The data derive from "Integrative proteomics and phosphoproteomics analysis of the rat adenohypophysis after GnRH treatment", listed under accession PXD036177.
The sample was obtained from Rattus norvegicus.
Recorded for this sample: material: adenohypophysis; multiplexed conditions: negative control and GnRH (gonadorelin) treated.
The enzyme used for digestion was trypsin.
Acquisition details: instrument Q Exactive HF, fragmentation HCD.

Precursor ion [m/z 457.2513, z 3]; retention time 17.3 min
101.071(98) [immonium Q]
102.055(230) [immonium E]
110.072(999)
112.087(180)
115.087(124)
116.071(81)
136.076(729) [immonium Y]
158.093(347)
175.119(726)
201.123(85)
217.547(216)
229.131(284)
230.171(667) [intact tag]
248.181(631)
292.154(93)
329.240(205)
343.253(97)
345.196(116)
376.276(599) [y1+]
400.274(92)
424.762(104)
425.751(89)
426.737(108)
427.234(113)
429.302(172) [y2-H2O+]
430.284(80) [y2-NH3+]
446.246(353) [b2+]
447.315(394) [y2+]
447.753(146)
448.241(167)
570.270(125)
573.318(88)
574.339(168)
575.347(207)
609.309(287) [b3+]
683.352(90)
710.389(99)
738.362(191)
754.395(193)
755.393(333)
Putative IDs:
  [+229.1629]-TDYEGQAK[+229.1629] (prob. 99%)
Theoretical neutral mass: 1368.7291 Da | Matched intensity: 36% | Bond coverage: 4 of 7 | Order taken from the database: T1-D2, E4-Q6